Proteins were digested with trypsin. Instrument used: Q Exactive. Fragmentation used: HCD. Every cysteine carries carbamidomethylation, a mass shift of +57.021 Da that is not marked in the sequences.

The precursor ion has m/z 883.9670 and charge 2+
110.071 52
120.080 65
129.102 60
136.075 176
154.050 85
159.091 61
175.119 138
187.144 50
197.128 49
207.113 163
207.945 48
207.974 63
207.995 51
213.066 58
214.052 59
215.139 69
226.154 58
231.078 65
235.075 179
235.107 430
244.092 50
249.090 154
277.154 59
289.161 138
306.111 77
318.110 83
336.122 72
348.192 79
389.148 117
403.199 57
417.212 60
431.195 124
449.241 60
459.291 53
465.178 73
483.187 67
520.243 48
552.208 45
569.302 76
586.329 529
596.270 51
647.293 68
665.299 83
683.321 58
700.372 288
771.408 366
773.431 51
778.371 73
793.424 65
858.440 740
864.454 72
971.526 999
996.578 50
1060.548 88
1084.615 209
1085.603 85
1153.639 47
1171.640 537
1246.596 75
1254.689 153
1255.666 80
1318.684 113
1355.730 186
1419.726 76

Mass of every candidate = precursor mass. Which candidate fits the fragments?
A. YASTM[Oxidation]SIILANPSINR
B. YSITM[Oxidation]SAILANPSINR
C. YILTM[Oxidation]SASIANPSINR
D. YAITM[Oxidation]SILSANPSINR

YAITM[Oxidation]SILSANPSINR, candidate D. Per candidate, the matched b and y ions number 6 for A, 5 for B, 7 for C and 15 for D.

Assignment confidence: 90%
Fragment matches: 971.526 is y9; 858.440 is y8; 1171.640 is y11; 586.329 is y5; 235.107 is b2; 771.408 is y7; 700.372 is y6; 1084.615 is y10; 1355.730 is y13-CH4SO; 235.075 is internal M[Oxidation]S; 136.075 is immonium Y; 207.113 is a2; 249.090 is internal TM[Oxidation]; 175.119 is y1; 289.161 is y2; 1318.684 is y12; 318.110 is internal TM[Oxidation]S-H2O; 665.299 is b6-H2O; 348.192 is b3; 569.302 is y5-NH3; 1419.726 is y13; 778.371 is b7-H2O; 336.122 is internal TM[Oxidation]S; 215.139 is internal IT; 793.424 is y15-H2O²⁺; 231.078 is internal TM[Oxidation]-H2O; 449.241 is b4; 596.270 is b5; 187.144 is internal IT-CO; 197.128 is internal IT-H2O; 1153.639 is y11-H2O